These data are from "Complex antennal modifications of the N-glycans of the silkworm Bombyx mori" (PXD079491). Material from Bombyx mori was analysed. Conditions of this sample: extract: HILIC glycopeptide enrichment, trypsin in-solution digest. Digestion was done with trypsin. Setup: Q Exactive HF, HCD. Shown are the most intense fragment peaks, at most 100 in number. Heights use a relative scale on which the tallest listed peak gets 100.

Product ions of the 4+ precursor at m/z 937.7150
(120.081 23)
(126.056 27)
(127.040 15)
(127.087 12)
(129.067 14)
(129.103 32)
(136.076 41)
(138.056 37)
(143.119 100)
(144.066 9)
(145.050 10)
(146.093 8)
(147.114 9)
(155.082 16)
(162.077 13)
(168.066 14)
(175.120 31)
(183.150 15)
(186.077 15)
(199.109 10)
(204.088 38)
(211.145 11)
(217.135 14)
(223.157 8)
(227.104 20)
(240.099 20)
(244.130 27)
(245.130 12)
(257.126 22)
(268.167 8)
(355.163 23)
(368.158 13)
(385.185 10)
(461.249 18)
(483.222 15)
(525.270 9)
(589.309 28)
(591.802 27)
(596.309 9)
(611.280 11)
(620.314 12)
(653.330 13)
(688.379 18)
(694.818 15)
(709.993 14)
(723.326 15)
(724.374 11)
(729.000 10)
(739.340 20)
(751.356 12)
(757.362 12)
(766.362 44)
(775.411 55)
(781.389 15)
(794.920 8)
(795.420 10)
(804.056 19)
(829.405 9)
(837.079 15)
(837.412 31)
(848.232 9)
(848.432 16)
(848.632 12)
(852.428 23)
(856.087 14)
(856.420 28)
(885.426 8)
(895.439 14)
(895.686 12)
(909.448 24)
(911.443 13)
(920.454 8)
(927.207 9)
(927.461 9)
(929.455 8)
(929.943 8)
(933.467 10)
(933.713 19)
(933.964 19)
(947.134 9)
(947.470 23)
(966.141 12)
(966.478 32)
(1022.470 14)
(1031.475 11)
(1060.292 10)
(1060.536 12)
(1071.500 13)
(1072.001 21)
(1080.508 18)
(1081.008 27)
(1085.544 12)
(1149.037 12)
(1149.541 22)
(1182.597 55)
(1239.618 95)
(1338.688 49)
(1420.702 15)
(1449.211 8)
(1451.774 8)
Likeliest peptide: [Carbamidomethyl]-LPEQQQQPGSQGQEHETTVHIVGPFYSVQSAQR - toss-up
Observed mass: 3746.831 Da
Fragment ions:
mz,ion
143.119,a1
1239.618,y11
1182.597,y10
775.411,y7
1338.688,y12
766.362,b20 3+
136.076,Imm-Y
837.412,b22 3+ isotope
175.120,y1
589.309,y5
856.420,b23 3+ isotope
591.802,y10 2+
1081.008,b19 2+ isotope
909.448,b7
120.081,Imm-F
355.163,internal PEQ
947.470,y26 3+ isotope
1149.541,b20 2+ isotope
257.126,internal QQ
1072.001,b19-NH3 2+
739.340,internal PEQQQQ
227.104,internal PE
804.056,b21 3+
688.379,y6
1080.508,b19 2+
461.249,y4
155.082,internal PG
837.079,b22 3+
483.222,internal PEQQ
781.389,b6
217.135,internal PF-CO
856.087,b23 3+
368.158,internal HET
653.330,b5
1071.500,b19-H2O 2+
620.314,y11 2+
1085.544,y9
1149.037,b20 2+
245.130,internal PF
127.087,internal PG-CO
611.280,internal PEQQQ
385.185,internal QQQ
795.420,y14 2+ isotope
199.109,internal PE-CO
525.270,b4
947.134,y26 3+
268.167,b2
794.920,y14 2+
1451.774,y13